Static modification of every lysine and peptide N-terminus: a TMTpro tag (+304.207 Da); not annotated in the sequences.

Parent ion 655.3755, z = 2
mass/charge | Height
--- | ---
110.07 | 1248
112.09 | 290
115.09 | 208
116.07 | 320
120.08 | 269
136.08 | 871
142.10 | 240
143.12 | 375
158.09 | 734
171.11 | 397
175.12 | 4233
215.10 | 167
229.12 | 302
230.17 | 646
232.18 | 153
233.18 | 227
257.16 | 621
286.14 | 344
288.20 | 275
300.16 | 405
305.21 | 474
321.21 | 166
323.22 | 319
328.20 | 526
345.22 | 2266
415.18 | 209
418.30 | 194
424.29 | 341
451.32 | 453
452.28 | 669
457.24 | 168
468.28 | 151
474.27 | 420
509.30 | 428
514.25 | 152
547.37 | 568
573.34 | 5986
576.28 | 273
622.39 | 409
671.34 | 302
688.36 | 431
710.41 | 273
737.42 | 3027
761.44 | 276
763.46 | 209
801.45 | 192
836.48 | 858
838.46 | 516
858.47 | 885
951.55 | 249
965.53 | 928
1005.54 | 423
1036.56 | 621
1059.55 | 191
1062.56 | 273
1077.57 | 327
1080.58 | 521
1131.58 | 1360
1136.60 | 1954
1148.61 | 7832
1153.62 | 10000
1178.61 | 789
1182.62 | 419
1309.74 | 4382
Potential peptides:
- FGLDVEAVR, probability 99%
Theoretical neutral mass: 1308.7362 Da
Precursor mass error: +0.2 ppm
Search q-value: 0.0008
Source protein: Spermatogenesis-associated protein 20 (SPATA20, Q8TB22)
Protein positions: 470-478
Taxon: Homo sapiens
Residues the ladder does not order: none
Fragment ions:
112.09,Imm-R-NH3
120.08,Imm-F
158.09,y1-NH3
175.12,y1
257.16,y2-NH3
286.14,int. GLD
300.16,int. VEA
305.21,tag ion
328.20,y3-NH3
345.22,y3
415.18,int. DVEA
424.29,a1
452.28,b1
457.24,y4-NH3
474.27,y4
509.30,b2
573.34,y5
622.39,b3
671.34,y6-NH3
688.36,y6
737.42,b4
801.45,y7
836.48,b5
858.47,y8
965.53,b6
1036.56,b7
1309.74,prec

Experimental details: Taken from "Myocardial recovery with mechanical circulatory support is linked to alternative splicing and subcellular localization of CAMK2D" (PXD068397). The sample was taken from Homo sapiens. The protease here was trypsin. Instrument of acquisition: Q Exactive HF-X. Processing: isotope clusters collapsed and converted to charge 1; other peaks left as measured.